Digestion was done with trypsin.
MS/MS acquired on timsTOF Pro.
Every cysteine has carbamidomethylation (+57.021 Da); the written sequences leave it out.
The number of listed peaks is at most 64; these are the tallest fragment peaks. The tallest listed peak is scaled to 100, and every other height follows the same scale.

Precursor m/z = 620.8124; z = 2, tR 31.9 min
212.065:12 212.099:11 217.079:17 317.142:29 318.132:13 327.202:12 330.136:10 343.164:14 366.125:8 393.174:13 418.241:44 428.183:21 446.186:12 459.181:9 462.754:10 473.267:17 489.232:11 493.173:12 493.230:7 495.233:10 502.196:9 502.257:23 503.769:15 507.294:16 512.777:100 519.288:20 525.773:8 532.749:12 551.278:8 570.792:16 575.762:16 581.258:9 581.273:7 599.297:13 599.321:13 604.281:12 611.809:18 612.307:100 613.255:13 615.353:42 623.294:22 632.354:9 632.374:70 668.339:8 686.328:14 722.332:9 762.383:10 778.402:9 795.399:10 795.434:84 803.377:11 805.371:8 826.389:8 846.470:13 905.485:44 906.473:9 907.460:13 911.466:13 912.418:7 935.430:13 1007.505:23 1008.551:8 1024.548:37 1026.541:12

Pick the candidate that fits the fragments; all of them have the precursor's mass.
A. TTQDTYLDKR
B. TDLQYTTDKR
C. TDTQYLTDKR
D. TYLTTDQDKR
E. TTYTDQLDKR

TDTQYLTDKR, listed as C. The counts of b and y ions that match are 3 for A, 7 for B, 10 for C, 2 for D and 1 for E.

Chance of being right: 0.99
Interpreted peaks: b2 = 217.079, b3 = 318.132, int TQY = 393.174, y3 = 418.241, b4-18 = 428.183, b4 = 446.186, int YLTD = 493.230, y4-17 = 502.257, y8-18^2 = 503.769, y8^2 = 512.777, y4 = 519.288, parent-18^2 = 611.809, parent-17^2 = 612.307, y5-17 = 615.353, y5 = 632.374, b6 = 722.332, y6-17 = 778.402, y6 = 795.434, b7-18 = 805.371, y7-18 = 905.485, y7-17 = 906.473, y8-17 = 1007.505, y8 = 1024.548